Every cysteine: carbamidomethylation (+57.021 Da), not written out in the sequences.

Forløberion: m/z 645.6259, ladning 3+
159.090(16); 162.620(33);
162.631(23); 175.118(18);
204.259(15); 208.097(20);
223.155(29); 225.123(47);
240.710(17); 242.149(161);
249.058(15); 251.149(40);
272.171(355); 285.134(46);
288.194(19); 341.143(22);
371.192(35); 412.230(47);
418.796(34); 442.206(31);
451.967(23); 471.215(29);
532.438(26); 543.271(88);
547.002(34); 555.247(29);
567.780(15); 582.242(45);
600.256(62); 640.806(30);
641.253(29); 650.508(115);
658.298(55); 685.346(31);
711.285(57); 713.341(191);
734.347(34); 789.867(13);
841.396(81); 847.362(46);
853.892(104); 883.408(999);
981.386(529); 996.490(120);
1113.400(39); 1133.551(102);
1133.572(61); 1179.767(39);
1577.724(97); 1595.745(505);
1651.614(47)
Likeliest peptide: LQEWFHLPQDMAS[Phospho]PR
Confidence: 99%
Calculated monoisotopic mass: 1933.8546 Da
Error: +0.6 ppm
Intensity explained: 79%
Cleavages seen: 8 of 14
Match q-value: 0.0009
Neutral mass: 1933.856 Da
Peak identities: y8-98 = 883.408, y8 = 981.386, y13-98 = 1595.745, y2 = 272.171, b11^2+ = 713.341, b2 = 242.149, y9-98 = 996.490, y10-98 = 1133.551, y5-98 = 543.271, b6 = 841.396, internal EWFH = 600.256, y6-98 = 658.298, y4-98 = 412.230, b2-17 = 225.123, y13^2+ = 847.362, internal FH = 285.134, internal HL = 251.149, b3 = 371.192, y8-98^2+ = 442.206, y11-98^2+ = 640.806, internal WFH = 471.215, internal HL-28 = 223.155, y5 = 641.253, internal PQD = 341.143, y1 = 175.118, imm(W) = 159.090

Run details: Taxon: Carassius carassius. Conditions of this sample: material: brain; extract: phosphopeptides (TiO2 enrichment). Digest: trypsin. These spectra were measured on Q Exactive.